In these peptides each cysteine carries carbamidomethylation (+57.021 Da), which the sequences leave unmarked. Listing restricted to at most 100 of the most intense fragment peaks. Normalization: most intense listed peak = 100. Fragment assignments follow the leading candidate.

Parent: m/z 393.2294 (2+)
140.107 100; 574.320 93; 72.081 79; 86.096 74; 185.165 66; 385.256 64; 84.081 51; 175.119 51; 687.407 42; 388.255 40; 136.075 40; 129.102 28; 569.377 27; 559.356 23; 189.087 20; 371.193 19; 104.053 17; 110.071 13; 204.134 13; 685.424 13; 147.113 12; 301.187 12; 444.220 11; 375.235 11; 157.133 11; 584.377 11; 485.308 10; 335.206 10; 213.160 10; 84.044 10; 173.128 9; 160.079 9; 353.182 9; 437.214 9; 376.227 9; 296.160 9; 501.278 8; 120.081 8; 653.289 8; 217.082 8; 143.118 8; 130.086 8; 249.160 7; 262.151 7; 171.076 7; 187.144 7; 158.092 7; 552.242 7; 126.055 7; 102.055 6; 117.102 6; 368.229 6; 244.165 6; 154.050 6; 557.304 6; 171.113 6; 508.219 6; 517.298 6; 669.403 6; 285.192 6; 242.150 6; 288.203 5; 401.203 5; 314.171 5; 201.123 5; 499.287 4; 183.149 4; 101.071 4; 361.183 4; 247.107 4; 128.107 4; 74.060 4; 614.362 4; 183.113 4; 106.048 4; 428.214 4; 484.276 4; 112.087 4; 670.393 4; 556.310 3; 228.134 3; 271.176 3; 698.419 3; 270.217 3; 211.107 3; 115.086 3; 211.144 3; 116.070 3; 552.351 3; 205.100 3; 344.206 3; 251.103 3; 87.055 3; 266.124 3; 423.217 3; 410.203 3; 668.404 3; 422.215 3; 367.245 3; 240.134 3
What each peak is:
175.119: y1
288.203: y2
385.256: y3
569.377: y5
285.192: y5(2+)
217.082: b2
401.203: b4
158.092: y1-NH3
271.176: y2-NH3
367.245: y3-H2O
368.229: y3-NH3
552.351: y5-NH3
74.060: a1
189.087: a2
86.096: Imm-L/I
112.087: Imm-R-NH3
Best candidate: TDAIPIR
Confidence: good
Calculated monoisotopic mass: 784.4443 Da; Precursor mass error: -0.1 ppm; Share of listed intensity explained: 22%; Bonds covered: 4 of 6; Protein match: Nebulin (NEB, P20929); Protein positions: 1068-1074; Species: Homo sapiens; Order taken from the database: T1-D2, A3-I4

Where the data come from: Organisms in this study: Escherichia coli and Homo sapiens. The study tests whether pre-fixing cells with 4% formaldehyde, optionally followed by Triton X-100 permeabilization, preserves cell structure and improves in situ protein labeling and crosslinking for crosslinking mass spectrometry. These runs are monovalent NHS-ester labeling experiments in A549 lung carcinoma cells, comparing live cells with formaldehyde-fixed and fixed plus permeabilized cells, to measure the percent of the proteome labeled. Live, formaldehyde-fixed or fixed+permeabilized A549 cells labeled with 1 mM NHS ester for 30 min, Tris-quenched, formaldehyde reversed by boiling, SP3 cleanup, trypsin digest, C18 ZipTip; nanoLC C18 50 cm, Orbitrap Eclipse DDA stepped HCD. Experimental condition: strain: A549; material: cells; treatment: no fixation; dose: 1 mM labeling reagent; time: 30 min labeling; medium: Ham's F-12K with 10% FBS. The digest was prepared with trypsin. The spectra come from Orbitrap Eclipse, and fragmentation was by HCD.